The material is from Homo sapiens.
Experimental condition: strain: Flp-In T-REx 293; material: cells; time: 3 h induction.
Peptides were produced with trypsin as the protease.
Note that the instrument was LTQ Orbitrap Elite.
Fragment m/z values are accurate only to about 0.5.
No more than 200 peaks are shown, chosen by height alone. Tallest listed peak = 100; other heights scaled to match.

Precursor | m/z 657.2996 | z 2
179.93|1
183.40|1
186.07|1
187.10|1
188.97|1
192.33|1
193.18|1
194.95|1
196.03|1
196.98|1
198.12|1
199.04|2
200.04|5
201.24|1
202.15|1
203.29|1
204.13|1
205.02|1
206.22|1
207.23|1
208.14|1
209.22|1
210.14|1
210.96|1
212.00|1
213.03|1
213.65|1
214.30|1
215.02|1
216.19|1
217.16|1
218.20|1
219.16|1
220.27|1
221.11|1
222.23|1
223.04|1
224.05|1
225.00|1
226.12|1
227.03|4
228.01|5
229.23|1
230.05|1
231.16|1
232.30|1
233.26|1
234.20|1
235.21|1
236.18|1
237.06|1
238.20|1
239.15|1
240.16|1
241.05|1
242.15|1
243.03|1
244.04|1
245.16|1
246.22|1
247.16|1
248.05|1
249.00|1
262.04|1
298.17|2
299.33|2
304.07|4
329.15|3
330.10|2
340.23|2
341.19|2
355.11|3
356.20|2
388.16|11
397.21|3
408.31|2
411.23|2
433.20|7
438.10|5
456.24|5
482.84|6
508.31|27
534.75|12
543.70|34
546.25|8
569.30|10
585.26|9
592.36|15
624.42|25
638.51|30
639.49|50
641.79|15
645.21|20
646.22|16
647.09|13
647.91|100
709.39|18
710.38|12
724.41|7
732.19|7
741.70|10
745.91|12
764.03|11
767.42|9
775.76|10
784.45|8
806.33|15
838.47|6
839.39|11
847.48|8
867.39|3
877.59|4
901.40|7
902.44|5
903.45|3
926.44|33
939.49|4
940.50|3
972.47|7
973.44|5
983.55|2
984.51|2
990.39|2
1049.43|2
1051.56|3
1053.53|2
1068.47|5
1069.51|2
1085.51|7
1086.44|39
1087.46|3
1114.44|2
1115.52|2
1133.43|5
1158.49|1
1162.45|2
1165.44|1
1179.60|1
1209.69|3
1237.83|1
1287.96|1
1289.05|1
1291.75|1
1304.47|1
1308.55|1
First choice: NLC[Carbamidomethyl]SDDTPMVR[Label:13C(6)] - 0.99
Modified residues: carbamidomethylation on C3 and a heavy SILAC label on R11 | Monoisotopic mass: 1312.5847 Da | Precursor mass error: -0.0 ppm | Bonds covered: 7 of 10 | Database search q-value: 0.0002 | Organism: Homo sapiens | Neutral mass: 1312.585 Da | Stretches of unproven order: N1-L2, D6-T7, M9-V10
Peak annotations:
b2 228.01
b3 388.16
y3 411.23
y4 508.31
y9-18(2+) 534.75
y9(2+) 543.70
y5-17 592.36
precursor-18(2+) 647.91
y6 724.41
b7 806.33
y7 839.39
y8 926.44
y9-18 1068.47
y9 1086.44
y9 isotope 1087.46
b10 1133.43